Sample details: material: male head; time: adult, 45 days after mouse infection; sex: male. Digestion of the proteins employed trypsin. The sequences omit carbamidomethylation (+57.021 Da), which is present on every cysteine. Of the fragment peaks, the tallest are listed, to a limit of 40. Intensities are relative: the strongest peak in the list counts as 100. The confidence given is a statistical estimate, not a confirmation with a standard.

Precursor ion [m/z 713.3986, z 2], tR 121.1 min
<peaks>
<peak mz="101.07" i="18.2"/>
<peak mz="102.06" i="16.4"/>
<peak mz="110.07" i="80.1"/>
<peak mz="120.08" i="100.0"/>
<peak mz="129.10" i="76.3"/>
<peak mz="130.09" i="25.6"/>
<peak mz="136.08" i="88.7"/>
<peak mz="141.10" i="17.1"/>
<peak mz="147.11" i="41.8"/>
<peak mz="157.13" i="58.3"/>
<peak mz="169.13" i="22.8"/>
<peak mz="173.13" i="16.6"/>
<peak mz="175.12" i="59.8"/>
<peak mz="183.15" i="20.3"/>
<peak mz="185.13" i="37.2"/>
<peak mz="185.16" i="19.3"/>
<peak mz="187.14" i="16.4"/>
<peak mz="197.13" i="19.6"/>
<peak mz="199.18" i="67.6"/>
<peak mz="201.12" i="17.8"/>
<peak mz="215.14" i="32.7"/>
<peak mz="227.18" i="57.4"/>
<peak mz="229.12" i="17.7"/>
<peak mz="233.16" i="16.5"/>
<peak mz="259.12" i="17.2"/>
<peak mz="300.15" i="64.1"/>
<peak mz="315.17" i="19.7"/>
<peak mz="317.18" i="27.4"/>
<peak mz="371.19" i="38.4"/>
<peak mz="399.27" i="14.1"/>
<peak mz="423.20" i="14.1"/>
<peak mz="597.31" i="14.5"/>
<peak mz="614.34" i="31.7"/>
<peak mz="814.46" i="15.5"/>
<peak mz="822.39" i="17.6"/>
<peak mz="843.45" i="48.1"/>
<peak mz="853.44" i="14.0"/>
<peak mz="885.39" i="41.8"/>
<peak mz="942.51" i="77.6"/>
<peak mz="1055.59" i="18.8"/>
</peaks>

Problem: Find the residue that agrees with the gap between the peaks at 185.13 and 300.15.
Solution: Spacing 115.02 -> aspartate (D), residue mass 115.03.

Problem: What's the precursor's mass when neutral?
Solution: 1424.783 Da; that is (m/z − 1.00728) times 2.

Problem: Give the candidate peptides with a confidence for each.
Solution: AIDAIVTQPWGVR
Probability: 0.99

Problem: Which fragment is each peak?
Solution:
101.07	immonium Q
157.13	a2
175.12	y1
185.13	b2
300.15	b3
371.19	b4
597.31	y5-NH3
614.34	y5
843.45	y7
942.51	y8
1055.59	y9

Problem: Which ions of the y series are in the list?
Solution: y1, y5, y7, y8 and y9.

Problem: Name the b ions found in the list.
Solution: b2, b3 and b4.

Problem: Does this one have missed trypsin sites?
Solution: Zero.

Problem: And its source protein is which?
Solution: 26S proteasome non-ATPase regulatory subunit 5 (A0A3Q0KKZ0), residues 444 to 456 (shared; other genes: 1).